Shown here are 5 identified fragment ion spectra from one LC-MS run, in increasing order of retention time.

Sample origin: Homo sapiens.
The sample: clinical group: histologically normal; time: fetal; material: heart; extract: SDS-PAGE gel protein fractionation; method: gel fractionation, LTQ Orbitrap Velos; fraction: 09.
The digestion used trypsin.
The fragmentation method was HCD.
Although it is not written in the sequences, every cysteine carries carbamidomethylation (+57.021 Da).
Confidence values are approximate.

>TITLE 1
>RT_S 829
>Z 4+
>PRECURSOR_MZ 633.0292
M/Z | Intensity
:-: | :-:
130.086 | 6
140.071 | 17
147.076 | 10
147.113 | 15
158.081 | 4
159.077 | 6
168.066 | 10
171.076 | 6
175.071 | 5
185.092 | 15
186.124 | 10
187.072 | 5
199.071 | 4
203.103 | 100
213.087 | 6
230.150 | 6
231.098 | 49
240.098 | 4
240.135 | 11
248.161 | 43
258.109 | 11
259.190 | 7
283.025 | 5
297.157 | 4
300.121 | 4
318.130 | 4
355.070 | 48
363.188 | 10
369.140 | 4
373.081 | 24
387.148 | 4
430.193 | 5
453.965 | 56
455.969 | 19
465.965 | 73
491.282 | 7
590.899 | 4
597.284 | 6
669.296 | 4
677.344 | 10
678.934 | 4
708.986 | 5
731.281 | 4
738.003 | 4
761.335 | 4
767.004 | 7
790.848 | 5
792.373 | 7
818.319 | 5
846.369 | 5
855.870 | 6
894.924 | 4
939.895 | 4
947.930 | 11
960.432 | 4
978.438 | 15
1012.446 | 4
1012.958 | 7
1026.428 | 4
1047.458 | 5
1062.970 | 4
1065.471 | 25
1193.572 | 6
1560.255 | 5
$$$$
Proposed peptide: TESSTEGKEQ[Deamidated]EEKSGEDGEKDTK (0.99)
Mass error: -0.3 ppm
Bonds covered: 15 of 22
Fragment ions: 130.086 = y1-NH3, 147.076 = int(SS-CO), 147.113 = y1, 159.077 = int(EG-CO), 175.071 = int(SS), 186.124 = int(GK), 187.072 = int(EG), 203.103 = a2, 213.087 = b2-H2O, 230.150 = y2-H2O, 231.098 = b2, 248.161 = y2, 300.121 = b3-H2O, 318.130 = b3, 363.188 = y3, 387.148 = b4-H2O, 430.193 = int(DGEK), 491.282 = y4, 597.284 = y11 2+, 677.344 = y6, 708.986 = y19 3+, 738.003 = y20 3+, 767.004 = y21 3+, 790.848 = y14 2+, 792.373 = y7, 846.369 = y15-H2O 2+, 947.930 = y17 2+, 960.432 = y9-H2O, 978.438 = y9, 1012.446 = y18 2+, 1047.458 = y10-H2O, 1062.970 = y19 2+, 1065.471 = y10, 1193.572 = y11

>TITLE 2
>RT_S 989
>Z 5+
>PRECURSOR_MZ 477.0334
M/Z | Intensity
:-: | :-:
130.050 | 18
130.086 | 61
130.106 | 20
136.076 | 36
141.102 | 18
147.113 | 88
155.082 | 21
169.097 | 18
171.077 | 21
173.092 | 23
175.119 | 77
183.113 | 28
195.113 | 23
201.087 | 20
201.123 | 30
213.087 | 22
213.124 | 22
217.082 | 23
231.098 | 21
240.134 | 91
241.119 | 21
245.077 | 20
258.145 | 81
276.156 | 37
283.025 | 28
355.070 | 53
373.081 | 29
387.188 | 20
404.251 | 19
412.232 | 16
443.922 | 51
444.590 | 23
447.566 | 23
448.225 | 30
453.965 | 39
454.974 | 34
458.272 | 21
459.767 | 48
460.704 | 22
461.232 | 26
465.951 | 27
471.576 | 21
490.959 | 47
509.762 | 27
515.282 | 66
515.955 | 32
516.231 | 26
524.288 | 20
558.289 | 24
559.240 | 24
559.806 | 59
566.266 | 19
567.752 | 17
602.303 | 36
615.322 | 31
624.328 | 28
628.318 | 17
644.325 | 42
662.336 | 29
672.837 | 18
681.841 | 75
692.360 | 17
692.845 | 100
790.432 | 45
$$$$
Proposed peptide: KEEEKM[Oxidation]EVDEAEKKEEKEK (0.99)
Mass error: -0.4 ppm
Bonds covered: 15 of 18
Fragment ions: 130.086 = y1-NH3, 147.113 = y1, 173.092 = int(EA-CO), 201.087 = int(EA), 217.082 = int(DE-CO), 240.134 = b2-H2O, 241.119 = b2-NH3, 245.077 = int(DE), 258.145 = b2, 276.156 = y2, 387.188 = b3, 404.251 = y3, 459.767 = y7 2+, 460.704 = b7 2+, 515.282 = y4-H2O, 516.231 = b4, 524.288 = y8 2+, 559.240 = b9-NH3 2+, 559.806 = y9 2+, 567.752 = b9 2+, 615.322 = y10-H2O 2+, 624.328 = y10 2+, 644.325 = b5, 662.336 = y5, 672.837 = y11-H2O 2+, 681.841 = y11 2+, 790.432 = y6

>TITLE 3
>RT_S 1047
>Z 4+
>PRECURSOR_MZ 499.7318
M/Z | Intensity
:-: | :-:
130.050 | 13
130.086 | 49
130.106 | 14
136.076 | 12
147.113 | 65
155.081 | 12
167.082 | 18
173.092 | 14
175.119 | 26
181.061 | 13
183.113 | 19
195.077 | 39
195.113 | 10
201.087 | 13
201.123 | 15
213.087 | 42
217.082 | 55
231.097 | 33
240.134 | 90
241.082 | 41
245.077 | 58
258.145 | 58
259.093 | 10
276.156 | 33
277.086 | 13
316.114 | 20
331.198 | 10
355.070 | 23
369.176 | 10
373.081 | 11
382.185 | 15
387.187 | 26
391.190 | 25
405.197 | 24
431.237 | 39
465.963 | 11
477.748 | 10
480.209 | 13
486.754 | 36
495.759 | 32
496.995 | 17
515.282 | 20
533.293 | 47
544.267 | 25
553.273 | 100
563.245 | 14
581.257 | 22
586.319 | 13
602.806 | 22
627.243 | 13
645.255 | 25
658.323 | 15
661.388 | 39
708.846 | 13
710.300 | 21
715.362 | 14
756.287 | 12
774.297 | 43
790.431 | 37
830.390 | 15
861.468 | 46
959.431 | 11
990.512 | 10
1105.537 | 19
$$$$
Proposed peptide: EEEKM[Oxidation]EVDEAEKKEEK (0.99)
Mass error: -0.5 ppm
Bonds covered: 11 of 15
Fragment ions: 130.086 = y1-NH3, 147.113 = y1, 173.092 = int(EA-CO), 201.087 = int(EA), 217.082 = int(DE-CO), 231.097 = a2, 241.082 = b2-H2O, 245.077 = int(DE), 258.145 = y2-H2O, 259.093 = b2, 276.156 = y2, 277.086 = int(M[Oxidation]E), 316.114 = int(DEA), 331.198 = y5 2+, 387.187 = y3-H2O, 405.197 = y3, 431.237 = y7 2+, 486.754 = y8-H2O 2+, 495.759 = y8 2+, 515.282 = y4-H2O, 533.293 = y4, 544.267 = y9-H2O 2+, 553.273 = y9 2+, 602.806 = y10 2+, 645.255 = b5-H2O, 658.323 = y11-H2O 2+, 661.388 = y5, 774.297 = b6-H2O, 790.431 = y6, 861.468 = y7, 990.512 = y8, 1105.537 = y9

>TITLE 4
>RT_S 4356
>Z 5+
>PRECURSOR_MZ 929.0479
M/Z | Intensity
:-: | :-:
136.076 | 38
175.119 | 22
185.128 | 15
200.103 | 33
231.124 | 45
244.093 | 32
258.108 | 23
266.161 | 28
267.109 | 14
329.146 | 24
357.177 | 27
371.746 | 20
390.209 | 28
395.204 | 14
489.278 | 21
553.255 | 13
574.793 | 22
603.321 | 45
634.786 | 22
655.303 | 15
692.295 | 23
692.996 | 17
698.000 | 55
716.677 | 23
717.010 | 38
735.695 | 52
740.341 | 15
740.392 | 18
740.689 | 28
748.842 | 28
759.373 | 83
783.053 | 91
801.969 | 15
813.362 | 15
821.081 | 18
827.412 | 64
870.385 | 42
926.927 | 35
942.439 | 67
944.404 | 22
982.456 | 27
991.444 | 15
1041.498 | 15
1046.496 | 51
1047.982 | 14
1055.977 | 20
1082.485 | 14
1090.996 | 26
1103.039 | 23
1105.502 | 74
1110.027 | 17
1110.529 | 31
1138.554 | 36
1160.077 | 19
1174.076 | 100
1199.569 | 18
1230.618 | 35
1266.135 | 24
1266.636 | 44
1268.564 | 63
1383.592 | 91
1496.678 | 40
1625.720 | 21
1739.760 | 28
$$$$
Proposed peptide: KHEAFESDLAAHQDRVEQIAAIAQELNELDYYDSHNVNTR at M+1 (0.90)
Bonds covered: 24 of 39
Fragment ions: 136.076 = immonium Y, 175.119 = y1, 185.128 = int(LA), 200.103 = int(AQ), 244.093 = int(QD), 258.108 = int(EQ), 266.161 = b2, 267.109 = int(HE), 329.146 = int(AQE), 357.177 = int(VEQ), 390.209 = y3, 395.204 = b3, 489.278 = y4, 553.255 = y9 2+, 603.321 = y5, 634.786 = y10 2+, 692.295 = y11 2+, 698.000 = b18 3+, 735.695 = b19 3+, 748.842 = y12 2+, 759.373 = b20 3+, 783.053 = b21 3+, 813.362 = y13 2+, 827.412 = y7, 870.385 = y14 2+, 926.927 = y15 2+, 942.439 = y8, 944.404 = b8, 991.444 = y16 2+, 1046.496 = b18 2+, 1082.485 = y18-NH3 2+, 1090.996 = y18 2+, 1103.039 = b19 2+, 1105.502 = y9, 1110.529 = b10-H2O, 1138.554 = b20 2+, 1174.076 = b21 2+, 1199.569 = b11, 1230.618 = b22 2+, 1266.135 = b23 2+, 1266.636 = b23 2+ M+1, 1268.564 = y10, 1383.592 = y11, 1496.678 = y12, 1625.720 = y13, 1739.760 = y14

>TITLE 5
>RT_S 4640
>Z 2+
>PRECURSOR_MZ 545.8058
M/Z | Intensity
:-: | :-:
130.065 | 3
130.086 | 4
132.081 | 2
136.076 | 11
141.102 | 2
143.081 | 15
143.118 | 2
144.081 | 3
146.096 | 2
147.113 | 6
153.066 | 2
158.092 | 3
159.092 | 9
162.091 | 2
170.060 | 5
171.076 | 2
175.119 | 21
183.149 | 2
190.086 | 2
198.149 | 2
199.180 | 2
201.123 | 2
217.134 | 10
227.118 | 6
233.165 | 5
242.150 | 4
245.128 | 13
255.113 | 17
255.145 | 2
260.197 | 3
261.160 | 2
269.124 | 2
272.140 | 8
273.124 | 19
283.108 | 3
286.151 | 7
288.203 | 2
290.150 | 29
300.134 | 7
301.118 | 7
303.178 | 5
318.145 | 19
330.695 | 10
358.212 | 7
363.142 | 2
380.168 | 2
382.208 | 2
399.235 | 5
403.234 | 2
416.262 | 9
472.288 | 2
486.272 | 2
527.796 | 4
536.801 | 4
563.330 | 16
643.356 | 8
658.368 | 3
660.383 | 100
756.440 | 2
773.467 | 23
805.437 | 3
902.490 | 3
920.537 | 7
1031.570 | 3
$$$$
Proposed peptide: [Acetyl]-QFLPFLQR (0.99)
Mass error: -0.1 ppm
Bonds covered: 7 of 7
Fragment ions: 143.081 = a1, 158.092 = y1-NH3, 171.076 = b1, 175.119 = y1, 217.134 = int(PF-CO), 233.165 = int(FL-CO), 242.150 = int(LQ), 245.128 = int(PF), 261.160 = int(FL), 286.151 = y2-NH3, 290.150 = a2, 300.134 = b2-H2O, 301.118 = b2-NH3, 303.178 = y2, 318.145 = b2, 330.695 = y5 2+, 358.212 = int(FLP), 399.235 = y3-NH3, 403.234 = a3, 416.262 = y3, 486.272 = int(PFLQ), 536.801 = precursor-H2O 2+, 563.330 = y4, 643.356 = y5-NH3, 660.383 = y5, 756.440 = y6-NH3, 773.467 = y6, 920.537 = y7